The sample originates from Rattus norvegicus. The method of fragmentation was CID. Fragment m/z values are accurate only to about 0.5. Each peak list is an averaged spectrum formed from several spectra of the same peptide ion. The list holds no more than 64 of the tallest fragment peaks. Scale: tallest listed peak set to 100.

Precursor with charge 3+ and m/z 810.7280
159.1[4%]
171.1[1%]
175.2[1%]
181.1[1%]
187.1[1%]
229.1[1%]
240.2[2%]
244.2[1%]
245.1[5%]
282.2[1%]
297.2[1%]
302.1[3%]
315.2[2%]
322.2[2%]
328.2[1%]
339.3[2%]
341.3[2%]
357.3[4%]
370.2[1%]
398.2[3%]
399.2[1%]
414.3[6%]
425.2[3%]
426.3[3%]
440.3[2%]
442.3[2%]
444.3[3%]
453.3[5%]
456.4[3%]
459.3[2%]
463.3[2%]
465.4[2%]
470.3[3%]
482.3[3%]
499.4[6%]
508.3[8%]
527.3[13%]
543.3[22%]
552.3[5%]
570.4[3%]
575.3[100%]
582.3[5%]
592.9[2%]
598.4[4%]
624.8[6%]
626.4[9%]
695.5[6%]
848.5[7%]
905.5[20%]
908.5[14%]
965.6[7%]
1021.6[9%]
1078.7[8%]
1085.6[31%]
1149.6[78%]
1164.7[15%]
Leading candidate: GLWGLVNNAGISVPM(+15.99)GPNEWM(+15.99)R
Probability: 99%
Formula: C107H164N30O31S2; Theoretical neutral mass: 2429.1620 Da; Protein's organism: Rattus norvegicus; Order taken from the database: G1-L2, N7-S12, P14-M15, P17-E19
Fragment annotation:
159.1[4%] immonium W
171.1[1%] b2
175.2[1%] y1
181.1[1%] unknown
187.1[1%] unknown
229.1[1%] unknown
240.2[2%] unknown
244.2[1%] unknown
245.1[5%] unknown
282.2[1%] unknown
297.2[1%] unknown
302.1[3%] unknown
315.2[2%] unknown
322.2[2%] y2
328.2[1%] unknown
339.3[2%] b3-H2O
341.3[2%] unknown
357.3[4%] b3
370.2[1%] unknown
398.2[3%] unknown
399.2[1%] unknown
414.3[6%] b4
425.2[3%] unknown
426.3[3%] unknown
440.3[2%] unknown
442.3[2%] unknown
444.3[3%] unknown
453.3[5%] y7^2
456.4[3%] unknown
459.3[2%] unknown
463.3[2%] unknown
465.4[2%] unknown
470.3[3%] unknown
482.3[3%] unknown
499.4[6%] a5
508.3[8%] y3
527.3[13%] b5
543.3[22%] unknown
552.3[5%] unknown
570.4[3%] unknown
575.3[100%] y9^2
582.3[5%] unknown
592.9[2%] unknown
598.4[4%] a6
624.8[6%] y10^2
626.4[9%] b6
695.5[6%] unknown
848.5[7%] y6
905.5[20%] y7
908.5[14%] b9-NH3
965.6[7%] b10-NH3
1021.6[9%] unknown
1078.7[8%] b11-NH3
1085.6[31%] unknown
1149.6[78%] y9
1164.7[15%] b12-H2O